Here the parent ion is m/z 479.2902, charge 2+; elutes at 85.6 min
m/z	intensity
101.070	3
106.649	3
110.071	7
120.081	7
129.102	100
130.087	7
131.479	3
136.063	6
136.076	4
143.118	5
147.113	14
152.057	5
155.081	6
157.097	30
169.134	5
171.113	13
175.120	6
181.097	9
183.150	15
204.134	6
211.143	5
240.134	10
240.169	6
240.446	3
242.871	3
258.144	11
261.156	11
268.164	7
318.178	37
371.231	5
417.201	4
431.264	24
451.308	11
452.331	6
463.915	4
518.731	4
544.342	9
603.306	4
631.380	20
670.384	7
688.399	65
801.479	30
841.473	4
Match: GVLGSLLGGGK - 99%
Matched intensity: 74%
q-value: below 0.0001
From protein: ATPase (yjgR, Q1LQA4)
Protein positions: 499-509
Species: Cupriavidus metallidurans
Precursor neutral mass: 956.566 Da
Order not fixed by the main ion series: G1-V2
Interpreted peaks:
129.102 a2
130.087 y1-NH3
143.118 internal LG-CO
147.113 y1
157.097 b2
171.113 internal LG
204.134 y2
240.134 internal LGS-H2O
258.144 internal LGS
261.156 y3
318.178 y4
371.231 internal LGSL
431.264 y5
544.342 y6
631.380 y7
670.384 y8-H2O
688.399 y8
801.479 y9

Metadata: Sample from Cupriavidus metallidurans CH34. Sample details: medium: Tris-buffered mineral salt medium with sodium gluconate. Digest: trypsin. The spectra come from Orbitrap Exploris 480, and fragmentation was by HCD.